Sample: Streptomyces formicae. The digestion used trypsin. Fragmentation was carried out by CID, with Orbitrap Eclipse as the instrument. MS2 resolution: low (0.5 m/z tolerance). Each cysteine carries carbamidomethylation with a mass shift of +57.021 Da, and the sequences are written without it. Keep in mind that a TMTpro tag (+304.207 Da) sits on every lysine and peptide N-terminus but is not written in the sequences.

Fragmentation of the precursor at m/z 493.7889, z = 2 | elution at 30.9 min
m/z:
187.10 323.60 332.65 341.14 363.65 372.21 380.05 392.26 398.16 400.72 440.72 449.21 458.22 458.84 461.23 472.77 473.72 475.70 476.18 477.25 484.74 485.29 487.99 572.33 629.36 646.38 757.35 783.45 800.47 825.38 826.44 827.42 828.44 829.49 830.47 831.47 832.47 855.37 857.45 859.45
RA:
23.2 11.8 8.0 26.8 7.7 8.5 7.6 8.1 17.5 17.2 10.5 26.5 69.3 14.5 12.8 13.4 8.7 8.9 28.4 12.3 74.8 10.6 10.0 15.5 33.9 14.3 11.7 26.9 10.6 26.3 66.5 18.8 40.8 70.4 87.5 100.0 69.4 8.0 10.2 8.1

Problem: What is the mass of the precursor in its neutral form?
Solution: That works out to 985.563 Da: (m/z − 1.00728) × 2.

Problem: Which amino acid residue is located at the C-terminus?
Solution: Residue: alanine (A).

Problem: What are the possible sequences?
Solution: RGAGPGPA (prob. 0.99)

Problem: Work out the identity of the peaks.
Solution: 187.10 y2; 341.14 y4; 372.21 b5++; 380.05 y5-H2O; 398.16 y5; 400.72 b6++; 449.21 b7++; 461.23 b1; 484.74 precursor-H2O++; 572.33 b3-NH3; 629.36 b4-NH3; 646.38 b4; 783.45 b6-NH3; 800.47 b6

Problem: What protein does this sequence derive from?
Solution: Serine-protein kinase RsbW (KY5_5372c, A0A291QF10), residues 130 to 137 (shared; other genes: 1).

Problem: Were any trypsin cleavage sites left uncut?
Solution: 1, on the C-terminal side of R1.